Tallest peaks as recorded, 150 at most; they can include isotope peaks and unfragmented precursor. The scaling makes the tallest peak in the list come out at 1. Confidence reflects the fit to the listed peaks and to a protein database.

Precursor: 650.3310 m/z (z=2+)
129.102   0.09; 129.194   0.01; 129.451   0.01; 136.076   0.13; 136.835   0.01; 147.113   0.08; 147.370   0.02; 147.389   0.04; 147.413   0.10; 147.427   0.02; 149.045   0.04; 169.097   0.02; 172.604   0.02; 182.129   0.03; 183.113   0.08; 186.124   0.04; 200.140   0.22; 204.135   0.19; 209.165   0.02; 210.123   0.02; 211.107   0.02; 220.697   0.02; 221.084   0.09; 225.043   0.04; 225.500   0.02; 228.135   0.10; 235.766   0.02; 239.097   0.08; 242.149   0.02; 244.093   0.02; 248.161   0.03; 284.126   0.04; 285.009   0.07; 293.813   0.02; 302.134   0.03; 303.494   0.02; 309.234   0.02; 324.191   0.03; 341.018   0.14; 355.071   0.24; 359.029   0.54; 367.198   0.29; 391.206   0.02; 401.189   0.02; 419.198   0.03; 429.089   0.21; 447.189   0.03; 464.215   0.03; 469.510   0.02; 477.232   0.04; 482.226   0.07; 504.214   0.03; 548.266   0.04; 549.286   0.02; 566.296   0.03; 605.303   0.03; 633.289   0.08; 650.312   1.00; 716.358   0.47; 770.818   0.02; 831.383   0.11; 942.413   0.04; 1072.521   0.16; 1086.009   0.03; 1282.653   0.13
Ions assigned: 147.113 y1, 248.161 y2, 477.232 y5, 548.266 y6, 716.358 y8, 831.383 y9, 1072.521 y11, 228.135 b2, 129.102 y1-H2O, 942.413 y10-NH3, 210.123 b2-H2O, 211.107 b2-NH3, 324.191 b3-NH3, 566.296 b5-H2O, 200.140 a2, 284.126 int DPA
Hits:
#1 QVLQDPAAGGDTK [99%]
Chemical formula: C54H90N16O21; Calculated mass: 1298.6466 Da; Intensity explained: 26%; Cleavages seen: 7 of 12; Protein match: Dynactin subunit 4 (LOC113501285, A0A7E5WDD4); Location: 91-103; Precursor neutral mass: 1298.647 Da; Stretches of unproven order: Q1-V2, L3-Q4, P6-A7, G9-D11

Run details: Organisms in this study: Spodoptera frugiperda and Trichoplusia ni. Sample conditions: strain: High Five; material: cells; extract: tryptic peptides, high pH reversed-phase prefractionated; method: MaxQuant Andromeda peak list, HCD FTMS. Protease for the digest: trypsin. Fragment m/z values are singly charged equivalents where a charge could be assigned, and as recorded otherwise.